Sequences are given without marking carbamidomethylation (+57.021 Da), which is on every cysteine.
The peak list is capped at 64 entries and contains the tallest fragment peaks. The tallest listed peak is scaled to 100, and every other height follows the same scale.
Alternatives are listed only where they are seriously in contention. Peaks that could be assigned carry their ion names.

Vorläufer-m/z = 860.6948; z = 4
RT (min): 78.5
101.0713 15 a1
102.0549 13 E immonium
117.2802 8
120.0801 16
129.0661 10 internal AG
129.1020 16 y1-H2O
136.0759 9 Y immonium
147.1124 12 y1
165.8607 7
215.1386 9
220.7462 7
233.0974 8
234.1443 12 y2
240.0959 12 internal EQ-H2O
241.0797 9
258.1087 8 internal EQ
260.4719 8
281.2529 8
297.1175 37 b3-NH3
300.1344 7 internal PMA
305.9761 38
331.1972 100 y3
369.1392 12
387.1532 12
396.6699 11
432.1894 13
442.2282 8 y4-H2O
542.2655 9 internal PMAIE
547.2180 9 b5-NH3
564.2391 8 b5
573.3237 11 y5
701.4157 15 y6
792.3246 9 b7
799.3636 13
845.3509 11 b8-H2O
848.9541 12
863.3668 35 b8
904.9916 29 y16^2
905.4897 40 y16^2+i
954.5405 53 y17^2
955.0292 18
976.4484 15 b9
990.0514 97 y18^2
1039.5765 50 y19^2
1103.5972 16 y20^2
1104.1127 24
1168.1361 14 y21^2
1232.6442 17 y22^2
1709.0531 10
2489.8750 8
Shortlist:
#1 QGQYSPMAIEEQVAVIYAGVRGYLDKLEPSK 99%
Modifications: none; Mass error: +0.2 ppm; Share of listed intensity explained: 74%; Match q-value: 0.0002; Protein: ATP synthase F(1) complex subunit alpha, mitochondrial (ATP5F1A, P25705); Location: 473-503; Precursor neutral mass: 3438.750 Da

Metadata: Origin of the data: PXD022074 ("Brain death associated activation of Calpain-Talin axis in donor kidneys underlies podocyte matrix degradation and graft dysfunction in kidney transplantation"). The sample was taken from Homo sapiens. Conditions of this sample: run type: fraction series; material: kidney cortex biopsy, pooled; fraction: gel slice 13. Protein cleavage by trypsin. Instrument used: Q Exactive HF.